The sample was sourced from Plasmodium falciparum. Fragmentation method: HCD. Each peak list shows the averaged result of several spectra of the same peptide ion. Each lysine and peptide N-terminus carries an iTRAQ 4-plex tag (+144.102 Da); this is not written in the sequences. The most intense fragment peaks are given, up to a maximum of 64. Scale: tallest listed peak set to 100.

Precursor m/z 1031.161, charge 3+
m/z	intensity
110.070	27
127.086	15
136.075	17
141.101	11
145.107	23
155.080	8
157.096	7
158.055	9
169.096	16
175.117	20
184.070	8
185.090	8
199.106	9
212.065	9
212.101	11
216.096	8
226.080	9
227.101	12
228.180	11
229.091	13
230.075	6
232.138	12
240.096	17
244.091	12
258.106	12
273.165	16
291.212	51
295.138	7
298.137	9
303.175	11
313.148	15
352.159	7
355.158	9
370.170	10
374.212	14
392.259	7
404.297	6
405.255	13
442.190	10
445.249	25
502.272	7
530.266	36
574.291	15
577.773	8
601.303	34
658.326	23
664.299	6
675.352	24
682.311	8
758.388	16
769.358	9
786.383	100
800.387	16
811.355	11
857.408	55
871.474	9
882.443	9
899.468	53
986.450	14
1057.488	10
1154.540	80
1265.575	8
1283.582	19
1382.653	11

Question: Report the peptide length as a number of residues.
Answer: It has 30 residues.

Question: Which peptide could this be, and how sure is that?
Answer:
* QEQAGQLPTGGGPSQEVEPAEGPEEAAAGR, 0.99

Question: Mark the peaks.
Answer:
175.117,y1
232.138,y2
303.175,y3
374.212,y4
445.249,y5
574.291,y6
800.387,y8
857.408,y9
986.450,y10
1057.488,y11
1154.540,y12
577.773,y12++
1283.582,y13
1382.653,y14
273.165,b1
530.266,b3
601.303,b4
658.326,b5
786.383,b6
899.468,b7
1265.575,y13-H2O
769.358,b6-NH3
882.443,b7-NH3
502.272,a3
758.388,a6
871.474,a7
127.086,internal-GP-CO
141.101,internal-PA-CO
155.080,internal-GP
157.096,internal-PS-CO
169.096,internal-PA
185.090,internal-PS
199.106,internal-PT
212.101,internal-GGP
216.096,internal-SQ
227.101,internal-EP
240.096,internal-EQ-H2O
258.106,internal-EQ
295.138,internal-PSQ-H2O
298.137,internal-EPA
313.148,internal-PSQ
355.158,internal-PAEG
370.170,internal-GPSQ
442.190,internal-PSQE
145.107,tag ion

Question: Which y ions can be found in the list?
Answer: y1, y2, y3, y4, y5, y6, y8, y9, y10, y11, y12, y13 and y14.

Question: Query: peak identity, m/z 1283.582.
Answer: Peak at m/z 1283.582, assigned y13: the last 13 residues (EPAEGPEEAAAGR), charge 1+.

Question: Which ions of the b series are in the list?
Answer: b1, b3, b4, b5, b6 and b7.